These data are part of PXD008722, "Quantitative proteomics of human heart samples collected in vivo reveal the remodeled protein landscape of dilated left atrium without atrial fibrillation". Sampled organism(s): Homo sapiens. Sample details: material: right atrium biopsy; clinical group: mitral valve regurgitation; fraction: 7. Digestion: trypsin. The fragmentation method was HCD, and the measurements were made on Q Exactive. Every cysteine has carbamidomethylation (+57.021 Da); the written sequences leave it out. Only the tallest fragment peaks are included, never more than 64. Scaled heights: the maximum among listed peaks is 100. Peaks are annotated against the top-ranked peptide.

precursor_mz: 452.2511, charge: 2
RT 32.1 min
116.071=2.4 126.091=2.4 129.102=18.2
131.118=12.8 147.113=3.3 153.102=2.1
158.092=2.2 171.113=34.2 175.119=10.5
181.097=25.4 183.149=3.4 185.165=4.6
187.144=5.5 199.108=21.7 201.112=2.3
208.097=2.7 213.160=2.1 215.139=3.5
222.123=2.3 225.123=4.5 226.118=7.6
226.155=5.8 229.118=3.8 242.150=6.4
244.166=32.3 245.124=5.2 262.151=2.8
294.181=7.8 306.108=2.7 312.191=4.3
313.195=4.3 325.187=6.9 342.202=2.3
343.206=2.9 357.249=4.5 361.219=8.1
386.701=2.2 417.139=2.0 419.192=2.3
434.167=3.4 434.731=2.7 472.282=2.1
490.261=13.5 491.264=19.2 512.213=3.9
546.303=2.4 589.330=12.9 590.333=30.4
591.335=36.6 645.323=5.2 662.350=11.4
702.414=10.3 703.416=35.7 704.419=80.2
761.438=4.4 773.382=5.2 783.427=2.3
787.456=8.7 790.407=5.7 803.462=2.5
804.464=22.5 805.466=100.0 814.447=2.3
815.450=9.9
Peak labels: 147.113 is y1 +K, 244.166 is y2 +P, 357.249 is y3 +I, 662.350 is y5 +W[Trp->Kynurenin]D, 790.407 is y6 +Q, 242.150 is b2 +LQ, 129.102 is y1-H2O, 226.155 is y2-H2O, 645.323 is y5-NH3, 773.382 is y6-NH3, 386.701 is y6-H2O++, 225.123 is b2-NH3
Best hit: LQW[Trp->Kynurenin]DIPK
Certainty: tentative, 40%
Also possible: none of these (tentative, 60%)
Measured neutral mass: 902.488 Da